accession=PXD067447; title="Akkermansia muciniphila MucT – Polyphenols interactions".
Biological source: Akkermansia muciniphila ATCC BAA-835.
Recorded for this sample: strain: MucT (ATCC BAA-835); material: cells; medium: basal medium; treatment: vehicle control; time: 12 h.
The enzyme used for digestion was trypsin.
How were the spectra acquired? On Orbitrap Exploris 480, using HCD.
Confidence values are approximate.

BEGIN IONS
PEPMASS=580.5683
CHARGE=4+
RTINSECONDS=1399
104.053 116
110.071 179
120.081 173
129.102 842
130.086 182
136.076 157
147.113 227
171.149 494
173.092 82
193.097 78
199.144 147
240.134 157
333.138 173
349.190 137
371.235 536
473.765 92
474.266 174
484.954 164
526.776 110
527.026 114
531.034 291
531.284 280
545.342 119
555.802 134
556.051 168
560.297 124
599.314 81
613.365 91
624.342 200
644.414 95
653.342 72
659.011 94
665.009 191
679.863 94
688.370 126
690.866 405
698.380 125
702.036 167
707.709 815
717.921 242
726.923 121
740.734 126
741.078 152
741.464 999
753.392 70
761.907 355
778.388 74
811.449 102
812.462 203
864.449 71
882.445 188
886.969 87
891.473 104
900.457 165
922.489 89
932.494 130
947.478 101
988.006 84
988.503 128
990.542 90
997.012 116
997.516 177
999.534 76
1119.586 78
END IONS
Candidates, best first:
- VVKENQVFQKEVISRADAMK, probability 99%
Mods: none | Formula: C101H171N29O31S | Share of listed intensity explained: 54% | Bond coverage: 14 of 19 | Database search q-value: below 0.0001 | From protein: Threonine--tRNA ligase (thrS, B2UMJ4) | Residues: 78-97 | Protein's organism: Akkermansia muciniphila | Precursor neutral mass: 2318.244 Da | Residues whose order the peaks leave open: N5-Q6, S14-D17, A18-M19
Fragment assignments: 104.053 (immonium M) | 120.081 (immonium F) | 129.102 (y1-H2O) | 130.086 (y1-NH3) | 147.113 (y1) | 171.149 (a2) | 199.144 (b2) | 349.190 (y3) | 531.034 (y18++++) | 531.284 (y18++++ isotope) | 555.802 (y19++++) | 556.051 (y19++++ isotope) | 560.297 (y10++) | 624.342 (y11++) | 665.009 (y17+++) | 679.863 (y12-NH3++) | 688.370 (y12++) | 698.380 (b6) | 707.709 (y18+++) | 740.734 (y19+++) | 753.392 (y13-NH3++) | 761.907 (y13++) | 778.388 (y7) | 811.449 (y14++) | 891.473 (y8) | 932.494 (y16++) | 988.006 (y17-H2O++) | 988.503 (y17-NH3++) | 990.542 (y9) | 997.012 (y17++) | 997.516 (y17++ isotope) | 1119.586 (y10)